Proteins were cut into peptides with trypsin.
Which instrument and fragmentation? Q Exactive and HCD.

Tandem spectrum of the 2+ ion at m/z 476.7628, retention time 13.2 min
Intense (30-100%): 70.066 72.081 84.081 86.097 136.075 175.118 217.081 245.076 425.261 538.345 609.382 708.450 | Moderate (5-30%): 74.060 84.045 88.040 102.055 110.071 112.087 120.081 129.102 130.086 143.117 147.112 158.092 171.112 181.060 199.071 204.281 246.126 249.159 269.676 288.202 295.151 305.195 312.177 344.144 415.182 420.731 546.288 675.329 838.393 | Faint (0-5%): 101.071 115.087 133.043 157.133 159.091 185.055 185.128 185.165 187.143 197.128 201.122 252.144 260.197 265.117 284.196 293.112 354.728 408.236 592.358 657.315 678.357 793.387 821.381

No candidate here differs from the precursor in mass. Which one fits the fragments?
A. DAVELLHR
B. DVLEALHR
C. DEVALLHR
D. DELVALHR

Answer C: DEVALLHR.

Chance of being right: 99%
Labelled peaks:
immonium V: 72.081
immonium E-H2O: 84.045
immonium L/I: 86.097
a1: 88.040
immonium E: 102.055
immonium H: 110.071
immonium R-NH3: 112.087
int. VA-CO: 143.117
int. AL-CO: 157.133
y1-NH3: 158.092
int. VA: 171.112
y1: 175.118
int. AL: 185.128
a2: 217.081
b2: 245.076
y4^2+: 269.676
int. VAL: 284.196
y2-NH3: 295.151
y5^2+: 305.195
y2: 312.177
b3: 344.144
y6^2+: 354.728
y3-NH3: 408.236
b4: 415.182
y3: 425.261
y4: 538.345
y5-NH3: 592.358
y5: 609.382
y6: 708.450